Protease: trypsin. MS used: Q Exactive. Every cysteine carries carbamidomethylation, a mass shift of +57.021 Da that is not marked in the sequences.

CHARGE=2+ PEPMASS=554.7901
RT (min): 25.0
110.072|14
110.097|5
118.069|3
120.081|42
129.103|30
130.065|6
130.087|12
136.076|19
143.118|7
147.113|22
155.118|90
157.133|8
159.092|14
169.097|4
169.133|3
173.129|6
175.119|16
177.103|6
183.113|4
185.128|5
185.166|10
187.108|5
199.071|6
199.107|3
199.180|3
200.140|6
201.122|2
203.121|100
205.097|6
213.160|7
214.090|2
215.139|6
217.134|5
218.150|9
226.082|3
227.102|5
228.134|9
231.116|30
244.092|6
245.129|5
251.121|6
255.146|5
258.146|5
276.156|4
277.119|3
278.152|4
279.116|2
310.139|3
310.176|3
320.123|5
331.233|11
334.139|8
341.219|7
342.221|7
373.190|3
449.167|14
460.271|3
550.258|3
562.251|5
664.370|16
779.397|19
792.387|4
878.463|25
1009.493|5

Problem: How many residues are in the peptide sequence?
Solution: 10 residues.

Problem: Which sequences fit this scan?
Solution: VMVDGFEIAK (99%)

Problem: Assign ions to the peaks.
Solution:
a2: 203.121
immonium F: 120.081
b2: 231.116
y1-H2O: 129.103
y8: 878.463
y1: 147.113
y7: 779.397
y6: 664.370
internal DGFE: 449.167
y1-NH3: 130.087
y3: 331.233
y2: 218.150
internal IA-CO: 157.133
internal GFE: 334.139
internal GF: 205.097
y2-H2O: 200.140
internal GF-CO: 177.103
y9: 1009.493
internal IA: 185.128
internal DGF: 320.123
y4: 460.271
internal FE: 277.119
y2-NH3: 201.122

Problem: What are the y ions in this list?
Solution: y1, y2, y3, y4, y6, y7, y8 and y9.

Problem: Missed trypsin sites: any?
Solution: Count: 0.

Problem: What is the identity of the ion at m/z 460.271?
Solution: m/z 460.271, ion y4, the last 4 residues (EIAK), charge 1+.

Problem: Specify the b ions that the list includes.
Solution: b2.